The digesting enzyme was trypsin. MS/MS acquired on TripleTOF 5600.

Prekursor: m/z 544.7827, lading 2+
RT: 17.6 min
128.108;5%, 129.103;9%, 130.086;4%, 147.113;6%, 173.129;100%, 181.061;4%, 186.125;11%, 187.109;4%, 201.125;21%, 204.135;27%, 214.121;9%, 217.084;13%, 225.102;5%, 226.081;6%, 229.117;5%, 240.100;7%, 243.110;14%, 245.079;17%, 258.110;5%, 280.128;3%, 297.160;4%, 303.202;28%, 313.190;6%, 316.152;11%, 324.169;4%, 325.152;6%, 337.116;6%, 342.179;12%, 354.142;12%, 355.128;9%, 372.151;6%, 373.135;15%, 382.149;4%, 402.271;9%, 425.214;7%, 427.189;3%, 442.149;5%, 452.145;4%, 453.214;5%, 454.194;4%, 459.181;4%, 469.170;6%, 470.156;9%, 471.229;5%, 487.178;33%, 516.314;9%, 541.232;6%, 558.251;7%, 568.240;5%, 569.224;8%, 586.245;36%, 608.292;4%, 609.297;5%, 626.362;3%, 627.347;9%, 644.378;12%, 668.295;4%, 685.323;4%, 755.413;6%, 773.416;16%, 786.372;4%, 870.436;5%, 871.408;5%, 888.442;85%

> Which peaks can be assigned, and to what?
y1 (147.11); y2 (204.14); y3 (303.20); y4 (402.27); y5 (516.31); y6 (644.38); y7 (773.42); y8 (888.44); b2 (201.13); b3 (316.15); b7 (786.37); y1-H2O (129.10); y1-NH3 (130.09); y2-H2O (186.13); y2-NH3 (187.11); y6-NH3 (627.35); y7-H2O (755.41); y8-H2O (870.44); y8-NH3 (871.41); b4-H2O (427.19); a2 (173.13); int NV (214.12); int DE-CO (217.08); int LD (229.12); int EQ-H2O (240.10); int QN (243.11); int DE (245.08); int EQ (258.11); int NVV (313.19); int QNV (342.18); int EQN-H2O (354.14); int DEQ-H2O (355.13); int EQN (372.15); int DEQ (373.14); int DEQN (487.18)

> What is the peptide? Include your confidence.
* SLDEQNVVGK [secure]

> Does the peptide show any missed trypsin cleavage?
Zero missed sites.

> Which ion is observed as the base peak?
The signal at m/z 173.129 corresponds to a2, namely the first 2 residues (SL), charge 1+, minus CO.

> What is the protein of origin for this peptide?
Phospholipid scramblase (PLSCR1, G1TPG1), residues 231 to 240.

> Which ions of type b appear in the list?
b2, b3 and b7.